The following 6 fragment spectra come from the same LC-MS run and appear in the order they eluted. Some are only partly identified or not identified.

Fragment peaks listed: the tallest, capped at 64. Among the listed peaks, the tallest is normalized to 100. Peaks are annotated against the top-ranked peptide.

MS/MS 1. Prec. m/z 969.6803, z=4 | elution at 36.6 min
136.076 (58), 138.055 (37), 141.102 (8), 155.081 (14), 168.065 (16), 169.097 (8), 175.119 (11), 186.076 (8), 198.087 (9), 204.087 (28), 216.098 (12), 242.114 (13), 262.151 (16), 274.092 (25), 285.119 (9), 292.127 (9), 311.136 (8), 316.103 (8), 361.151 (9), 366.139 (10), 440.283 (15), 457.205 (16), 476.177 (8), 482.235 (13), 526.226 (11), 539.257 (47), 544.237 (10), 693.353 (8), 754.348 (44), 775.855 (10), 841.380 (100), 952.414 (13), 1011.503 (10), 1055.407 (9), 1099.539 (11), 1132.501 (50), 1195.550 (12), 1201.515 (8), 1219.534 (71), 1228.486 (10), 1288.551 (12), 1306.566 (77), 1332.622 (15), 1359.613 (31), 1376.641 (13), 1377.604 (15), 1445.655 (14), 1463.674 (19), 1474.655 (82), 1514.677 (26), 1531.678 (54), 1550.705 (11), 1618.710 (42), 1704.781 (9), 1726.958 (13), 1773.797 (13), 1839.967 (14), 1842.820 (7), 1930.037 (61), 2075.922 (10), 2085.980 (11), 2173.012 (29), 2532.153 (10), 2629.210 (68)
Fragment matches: 136.08 [Imm-Y], 141.10 [int. PA-CO], 155.08 [int. PG], 169.10 [int. PA], 175.12 [y1], 198.09 [int. SQ-H2O], 216.10 [int. SQ], 242.11 [int. SPG], 262.15 [y2], 292.13 [int. YQ], 457.21 [int. PGSSQ], 482.24 [y4], 539.26 [y5], 544.24 [int. PGSSQS], 693.35 [b4-NH3], 754.35 [y7], 841.38 [y8], 952.41 [y9-NH3], 1099.54 [b8], 1132.50 [y10], 1201.52 [y11-H2O], 1219.53 [y11], 1288.55 [y12-H2O], 1306.57 [y12], 1359.61 [b10-NH3], 1376.64 [b10], 1377.60 [y13], 1445.66 [b11-H2O], 1463.67 [b11], 1474.66 [y14], 1531.68 [y15], 1550.71 [b12], 1618.71 [y16], 1704.78 [b14], 1773.80 [b15-H2O], 2075.92 [b18-H2O]
Ranked matches:
1) [+304.2071]-QGGYSSQSNYSSPGSSQSYSGPASSYQSSQGGYSR picked at isotope +1 - very strong
Formula: C155[13C]7H237N45[15N]2O64 | Calculated mass: 3873.6911 Da | Share of listed intensity explained: 66% | Cleavages seen: 18 of 34

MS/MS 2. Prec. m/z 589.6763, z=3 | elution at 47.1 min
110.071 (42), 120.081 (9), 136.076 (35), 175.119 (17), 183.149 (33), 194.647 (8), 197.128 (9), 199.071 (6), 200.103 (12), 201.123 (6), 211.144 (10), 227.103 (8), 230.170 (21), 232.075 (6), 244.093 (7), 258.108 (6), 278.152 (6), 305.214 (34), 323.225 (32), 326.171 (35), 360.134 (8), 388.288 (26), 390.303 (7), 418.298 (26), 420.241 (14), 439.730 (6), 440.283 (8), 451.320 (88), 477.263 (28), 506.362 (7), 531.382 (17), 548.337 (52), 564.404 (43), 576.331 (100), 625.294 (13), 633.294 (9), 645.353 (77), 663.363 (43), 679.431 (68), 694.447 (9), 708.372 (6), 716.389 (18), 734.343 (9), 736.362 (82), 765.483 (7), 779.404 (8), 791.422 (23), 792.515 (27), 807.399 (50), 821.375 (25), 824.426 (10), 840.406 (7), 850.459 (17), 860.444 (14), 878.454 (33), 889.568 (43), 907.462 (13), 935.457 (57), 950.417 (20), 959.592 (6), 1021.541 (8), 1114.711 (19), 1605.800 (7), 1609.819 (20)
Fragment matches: 305.21 [whole tag], 326.17 [int. PLD], 439.73 [b5++], 451.32 [y1], 548.34 [b2], 564.40 [y2], 645.35 [b3-H2O], 663.36 [b3], 679.43 [y3], 791.42 [b4], 792.52 [y4], 850.46 [a5], 860.44 [b5-H2O], 878.45 [b5], 889.57 [y5]
Ranked matches:
1) K[+304.2071]DDQSPLDIK[+304.2071] - very strong
Formula: C65[13C]14H133N15[15N]4O25 | Calculated mass: 1766.0071 Da | Precursor error: -0.0 ppm | Share of listed intensity explained: 40% | Cleavages seen: 8 of 9

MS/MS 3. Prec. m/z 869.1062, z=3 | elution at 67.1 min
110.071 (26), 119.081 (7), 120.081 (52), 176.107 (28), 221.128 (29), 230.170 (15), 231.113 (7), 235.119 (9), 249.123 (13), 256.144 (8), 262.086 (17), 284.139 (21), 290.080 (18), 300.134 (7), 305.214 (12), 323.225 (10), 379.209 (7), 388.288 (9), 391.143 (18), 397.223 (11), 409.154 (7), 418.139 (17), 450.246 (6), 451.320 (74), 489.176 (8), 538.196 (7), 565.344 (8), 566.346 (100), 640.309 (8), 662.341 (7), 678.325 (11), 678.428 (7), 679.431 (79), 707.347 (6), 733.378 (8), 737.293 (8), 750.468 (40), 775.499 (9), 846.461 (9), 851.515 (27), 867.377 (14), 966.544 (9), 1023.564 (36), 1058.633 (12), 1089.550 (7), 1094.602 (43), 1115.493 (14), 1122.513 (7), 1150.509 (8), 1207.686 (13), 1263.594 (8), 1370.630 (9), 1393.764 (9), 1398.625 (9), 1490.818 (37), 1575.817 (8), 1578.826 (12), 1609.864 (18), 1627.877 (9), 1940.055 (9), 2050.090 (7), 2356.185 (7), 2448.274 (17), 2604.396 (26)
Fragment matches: 110.07 [Imm-H], 120.08 [Imm-F], 221.13 [a2], 231.11 [b2-H2O], 235.12 [int. HP], 249.12 [b2], 256.14 [int. PW-CO], 262.09 [int. TC[+57.0215]], 284.14 [int. PW], 290.08 [int. C[+57.0215]E], 305.21 [whole tag], 379.21 [int. LQH], 391.14 [b3-H2O], 397.22 [int. PWI], 409.15 [b3], 418.14 [int. C[+57.0215]EQ], 450.25 [int. ALQH], 451.32 [y1], 489.18 [int. C[+57.0215]EQA], 538.20 [b4], 566.35 [y2], 640.31 [int. PWIAGD], 679.43 [y3], 737.29 [b6], 750.47 [y4], 851.52 [y5], 966.54 [y6], 1023.56 [y7], 1094.60 [y8], 1115.49 [b9], 1207.69 [y9], 1370.63 [a11], 1393.76 [y10], 1398.63 [b11], 1490.82 [y11], 1609.86 [y12-H2O], 1627.88 [y12], 1940.06 [y15], 2050.09 [y16-H2O]
Ranked matches:
1) FTC[+57.0215]EQALQHPWIAGDTALDK[+304.2071] - very strong
Formula: C110[13C]7H178N28[15N]2O35S | Calculated mass: 2604.2967 Da | Precursor error: +0.0 ppm | Share of listed intensity explained: 76% | Cleavages seen: 17 of 19

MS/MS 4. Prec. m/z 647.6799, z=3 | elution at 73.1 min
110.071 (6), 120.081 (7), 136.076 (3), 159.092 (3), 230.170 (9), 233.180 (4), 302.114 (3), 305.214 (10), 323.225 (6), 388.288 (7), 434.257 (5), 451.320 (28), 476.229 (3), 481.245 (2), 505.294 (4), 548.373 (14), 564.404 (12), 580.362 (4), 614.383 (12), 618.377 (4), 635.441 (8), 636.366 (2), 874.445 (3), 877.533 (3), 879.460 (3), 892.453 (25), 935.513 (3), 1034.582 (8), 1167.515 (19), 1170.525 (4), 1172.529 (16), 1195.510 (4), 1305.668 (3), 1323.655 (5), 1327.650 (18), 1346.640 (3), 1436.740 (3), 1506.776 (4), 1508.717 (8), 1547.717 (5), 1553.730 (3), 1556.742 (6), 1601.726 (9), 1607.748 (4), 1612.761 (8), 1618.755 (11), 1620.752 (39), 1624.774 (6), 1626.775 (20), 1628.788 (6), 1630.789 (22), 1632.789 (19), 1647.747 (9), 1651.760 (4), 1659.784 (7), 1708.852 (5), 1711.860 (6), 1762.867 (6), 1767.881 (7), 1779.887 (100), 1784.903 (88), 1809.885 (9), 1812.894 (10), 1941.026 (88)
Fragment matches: 136.08 [Imm-Y], 305.21 [whole tag], 434.26 [b1], 451.32 [y1], 505.29 [b2], 614.38 [y2], 618.38 [b3], 935.51 [y5], 1034.58 [y6], 1323.66 [y8], 1327.65 [b9], 1436.74 [y9], 1941.03 [parent]
Ranked matches:
1) [+304.2071]-EAIC[+57.0215]EVALDYK[+304.2071] and a sodium ion in place of a proton (+21.982 Da), position not fixed by the fragments - weak

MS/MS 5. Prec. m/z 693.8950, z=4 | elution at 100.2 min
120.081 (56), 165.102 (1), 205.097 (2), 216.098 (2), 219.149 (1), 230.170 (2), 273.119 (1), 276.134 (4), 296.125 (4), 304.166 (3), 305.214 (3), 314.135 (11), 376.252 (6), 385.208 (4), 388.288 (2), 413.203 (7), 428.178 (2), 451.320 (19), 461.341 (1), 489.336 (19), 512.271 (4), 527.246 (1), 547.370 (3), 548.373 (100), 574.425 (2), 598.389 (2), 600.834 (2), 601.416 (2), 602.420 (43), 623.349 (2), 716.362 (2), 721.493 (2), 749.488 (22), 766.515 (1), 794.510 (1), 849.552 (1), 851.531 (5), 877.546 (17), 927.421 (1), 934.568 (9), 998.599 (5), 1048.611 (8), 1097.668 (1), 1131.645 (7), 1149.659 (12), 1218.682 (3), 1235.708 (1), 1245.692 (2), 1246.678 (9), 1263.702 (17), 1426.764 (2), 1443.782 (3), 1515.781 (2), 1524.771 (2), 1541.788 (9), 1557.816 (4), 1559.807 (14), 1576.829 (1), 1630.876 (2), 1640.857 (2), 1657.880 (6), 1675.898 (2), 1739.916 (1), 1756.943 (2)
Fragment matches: 120.08 [Imm-F], 205.10 [int. FG], 216.10 [int. NT], 273.12 [int. GNT], 276.13 [int. FQ], 296.13 [int. PTD-H2O], 304.17 [int. VFG], 305.21 [whole tag], 314.14 [int. PTD], 376.25 [b1], 413.20 [int. PTDV], 428.18 [int. NPTD], 451.32 [y1], 461.34 [a2], 489.34 [b2], 512.27 [int. PTDVV], 548.37 [y2], 574.43 [a3], 602.42 [b3], 721.49 [a4], 749.49 [b4], 794.51 [y4], 849.55 [a5], 851.53 [y5], 877.55 [b5], 934.57 [b6], 998.60 [y6], 1048.61 [b7], 1097.67 [y7], 1131.65 [b8-H2O], 1149.66 [b8], 1235.71 [a9], 1245.69 [b9-H2O], 1246.68 [b9-NH3], 1263.70 [b9], 1443.78 [b11-H2O], 1559.81 [b12-NH3], 1576.83 [b12], 1657.88 [b13-H2O], 1675.90 [b13], 1756.94 [b14-H2O]
Ranked matches:
1) [+304.2071]-AIIFQGNTNPTDVVFGVFPK[+304.2071] - very strong
Formula: C118[13C]14H204N26[15N]4O34 | Calculated mass: 2771.5507 Da | Precursor error: +0.1 ppm | Share of listed intensity explained: 89% | Cleavages seen: 16 of 19

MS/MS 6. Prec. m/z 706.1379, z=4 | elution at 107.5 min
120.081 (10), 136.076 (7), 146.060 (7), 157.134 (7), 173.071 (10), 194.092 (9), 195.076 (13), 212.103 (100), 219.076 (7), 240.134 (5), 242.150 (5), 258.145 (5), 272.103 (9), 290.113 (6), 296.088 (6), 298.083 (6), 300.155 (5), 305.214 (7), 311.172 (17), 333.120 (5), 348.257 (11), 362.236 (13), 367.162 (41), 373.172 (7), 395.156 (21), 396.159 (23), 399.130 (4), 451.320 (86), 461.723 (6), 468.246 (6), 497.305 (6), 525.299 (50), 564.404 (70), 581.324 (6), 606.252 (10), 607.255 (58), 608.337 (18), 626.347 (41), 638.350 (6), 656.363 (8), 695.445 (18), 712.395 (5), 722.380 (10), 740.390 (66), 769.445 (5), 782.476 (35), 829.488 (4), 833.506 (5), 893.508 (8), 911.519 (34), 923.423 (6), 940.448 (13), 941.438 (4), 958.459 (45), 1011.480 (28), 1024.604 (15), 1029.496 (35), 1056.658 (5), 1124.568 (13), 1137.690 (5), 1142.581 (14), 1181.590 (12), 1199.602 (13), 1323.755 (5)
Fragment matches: 136.08 [Imm-Y], 240.13 [int. GLS-H2O], 242.15 [int. AIG], 258.15 [int. GLS], 290.11 [int. W[+31.9898]A], 300.16 [int. ADL], 305.21 [whole tag], 333.12 [int. NW[+31.9898]], 362.24 [b1], 373.17 [int. SVAD], 451.32 [y1], 497.31 [a2], 525.30 [b2], 564.40 [y2], 608.34 [b3-H2O], 626.35 [b3], 695.45 [y3], 712.40 [a4], 722.38 [b4-H2O], 740.39 [b4], 782.48 [y4], 893.51 [y5-H2O], 911.52 [y5], 940.45 [b5-H2O], 941.44 [b5-NH3], 958.46 [b5], 1011.48 [b6-H2O], 1024.60 [y6], 1029.50 [b6], 1124.57 [b7-H2O], 1137.69 [y7], 1142.58 [b7], 1181.59 [b8-H2O], 1199.60 [b8], 1323.76 [y9]
Ranked matches:
1) [+304.2071]-GYTNW[+31.9898]AIGLSVADLIESMLK[+304.2071] - strong
Formula: C115[13C]14H207N25[15N]4O38S | Calculated mass: 2820.5229 Da | Precursor error: -0.1 ppm | Share of listed intensity explained: 63% | Cleavages seen: 16 of 19

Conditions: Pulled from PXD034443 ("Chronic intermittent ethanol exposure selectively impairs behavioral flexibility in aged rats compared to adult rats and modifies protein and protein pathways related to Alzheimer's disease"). Species: Rattus norvegicus. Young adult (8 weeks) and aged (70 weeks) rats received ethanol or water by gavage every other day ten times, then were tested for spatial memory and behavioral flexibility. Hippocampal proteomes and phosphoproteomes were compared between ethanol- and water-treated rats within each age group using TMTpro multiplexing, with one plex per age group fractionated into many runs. The sample: material: hippocampus; time: young adult (8 weeks old at start); tmt mix: ethanol gavage and water gavage rats; fraction: 20. The proteins had been digested by trypsin. Source instrument: Q Exactive HF.